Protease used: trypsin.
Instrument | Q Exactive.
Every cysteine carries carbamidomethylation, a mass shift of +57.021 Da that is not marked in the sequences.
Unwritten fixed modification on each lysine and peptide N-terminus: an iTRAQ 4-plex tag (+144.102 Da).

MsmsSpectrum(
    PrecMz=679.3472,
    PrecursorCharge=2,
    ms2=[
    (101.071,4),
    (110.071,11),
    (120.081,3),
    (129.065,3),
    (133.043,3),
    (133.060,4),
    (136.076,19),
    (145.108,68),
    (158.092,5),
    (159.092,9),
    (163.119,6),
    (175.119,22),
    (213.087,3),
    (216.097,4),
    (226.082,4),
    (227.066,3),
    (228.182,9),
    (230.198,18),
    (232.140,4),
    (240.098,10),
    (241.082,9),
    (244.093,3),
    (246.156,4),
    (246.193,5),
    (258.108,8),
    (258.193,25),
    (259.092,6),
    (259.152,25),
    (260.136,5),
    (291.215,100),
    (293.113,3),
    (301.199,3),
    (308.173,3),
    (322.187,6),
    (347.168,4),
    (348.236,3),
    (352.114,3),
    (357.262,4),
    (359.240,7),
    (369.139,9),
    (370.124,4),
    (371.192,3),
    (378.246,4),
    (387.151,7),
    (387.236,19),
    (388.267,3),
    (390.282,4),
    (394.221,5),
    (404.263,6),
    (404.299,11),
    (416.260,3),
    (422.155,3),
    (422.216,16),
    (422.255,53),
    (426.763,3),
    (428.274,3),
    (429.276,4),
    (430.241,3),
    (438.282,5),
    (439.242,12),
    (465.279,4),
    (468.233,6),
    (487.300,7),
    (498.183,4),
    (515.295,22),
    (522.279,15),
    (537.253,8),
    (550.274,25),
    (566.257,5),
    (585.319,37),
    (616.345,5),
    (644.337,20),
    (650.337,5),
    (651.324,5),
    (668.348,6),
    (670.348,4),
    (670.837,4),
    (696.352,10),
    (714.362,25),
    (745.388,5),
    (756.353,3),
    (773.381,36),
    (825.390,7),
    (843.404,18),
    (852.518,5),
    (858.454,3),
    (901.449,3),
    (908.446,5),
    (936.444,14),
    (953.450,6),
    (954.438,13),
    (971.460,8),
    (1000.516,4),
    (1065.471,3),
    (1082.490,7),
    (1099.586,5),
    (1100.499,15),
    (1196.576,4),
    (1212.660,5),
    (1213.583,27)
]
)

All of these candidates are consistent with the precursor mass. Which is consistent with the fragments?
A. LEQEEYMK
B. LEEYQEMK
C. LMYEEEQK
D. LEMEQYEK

A: LEQEEYMK.

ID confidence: confident
Annotation: imm. Q at 101.071 | imm. Y at 136.076 | intact tag at 145.108 | a1+ at 230.198 | int. EQ-H2O at 240.098 | int. EE-H2O at 241.082 | int. EQ at 258.108 | b1+ at 258.193 | int. EE at 259.092 | y1+ at 291.215 | int. EY at 293.113 | a2+ at 359.240 | int. EQE-H2O at 369.139 | int. EQE at 387.151 | b2+ at 387.236 | int. EEY at 422.155 | y2+ at 422.255 | a3+ at 487.300 | b3+ at 515.295 | y3+ at 585.319 | a4+ at 616.345 | b4+ at 644.337 | parent-H2O++ at 670.348 | parent-NH3++ at 670.837 | y4-H2O+ at 696.352 | y4+ at 714.362 | a5+ at 745.388 | b5-NH3+ at 756.353 | b5+ at 773.381 | y5-H2O+ at 825.390 | y5+ at 843.404 | a6+ at 908.446 | b6+ at 936.444 | y6-H2O+ at 953.450 | y6-NH3+ at 954.438 | y6+ at 971.460 | y7-H2O+ at 1082.490 | y7+ at 1100.499